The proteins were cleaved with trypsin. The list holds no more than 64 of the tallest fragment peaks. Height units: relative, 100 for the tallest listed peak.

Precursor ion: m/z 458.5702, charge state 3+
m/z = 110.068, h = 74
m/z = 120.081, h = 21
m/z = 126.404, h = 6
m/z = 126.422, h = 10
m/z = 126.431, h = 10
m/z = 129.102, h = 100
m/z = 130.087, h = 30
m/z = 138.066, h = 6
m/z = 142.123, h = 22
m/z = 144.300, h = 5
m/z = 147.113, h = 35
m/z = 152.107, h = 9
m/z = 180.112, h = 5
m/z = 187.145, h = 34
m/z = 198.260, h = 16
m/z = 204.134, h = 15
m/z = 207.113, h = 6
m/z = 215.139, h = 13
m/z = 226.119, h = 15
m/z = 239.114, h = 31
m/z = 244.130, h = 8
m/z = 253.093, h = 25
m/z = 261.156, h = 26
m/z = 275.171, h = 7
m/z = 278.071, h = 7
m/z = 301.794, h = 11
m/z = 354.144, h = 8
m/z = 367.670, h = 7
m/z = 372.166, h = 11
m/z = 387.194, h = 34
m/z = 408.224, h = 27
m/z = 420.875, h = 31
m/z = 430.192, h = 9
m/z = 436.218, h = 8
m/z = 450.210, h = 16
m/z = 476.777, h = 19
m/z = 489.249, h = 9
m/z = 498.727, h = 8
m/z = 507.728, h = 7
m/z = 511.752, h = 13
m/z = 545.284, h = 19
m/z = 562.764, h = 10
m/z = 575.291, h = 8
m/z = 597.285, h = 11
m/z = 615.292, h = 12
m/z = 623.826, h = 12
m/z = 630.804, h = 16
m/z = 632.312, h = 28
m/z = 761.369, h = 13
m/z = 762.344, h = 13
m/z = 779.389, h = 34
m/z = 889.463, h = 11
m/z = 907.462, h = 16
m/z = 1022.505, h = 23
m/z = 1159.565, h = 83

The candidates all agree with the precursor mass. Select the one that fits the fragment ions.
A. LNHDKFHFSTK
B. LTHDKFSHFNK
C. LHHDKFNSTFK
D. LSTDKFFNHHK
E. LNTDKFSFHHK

Pick B, LTHDKFSHFNK. Compare the matched b and y ions: 2 for A, 12 for B, 2 for C, 3 for D and 2 for E.

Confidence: 99%
Peak annotations:
imm F 120.081
y(1)-H2O 129.102
y(1)-NH3 130.087
y(1) 147.113
a(2) 187.145
b(2) 215.139
TH internal 239.114
y(2)-NH3 244.130
HD internal 253.093
y(2) 261.156
FSH internal 372.166
y(9)+++ 387.194
y(3) 408.224
y(10)+++ 420.875
y(8)++ 511.752
y(4) 545.284
y(5)-NH3 615.292
y(10)++ 630.804
y(5) 632.312
y(6)-H2O 761.369
y(6)-NH3 762.344
y(6) 779.389
y(7)-H2O 889.463
y(7) 907.462
y(8) 1022.505
y(9) 1159.565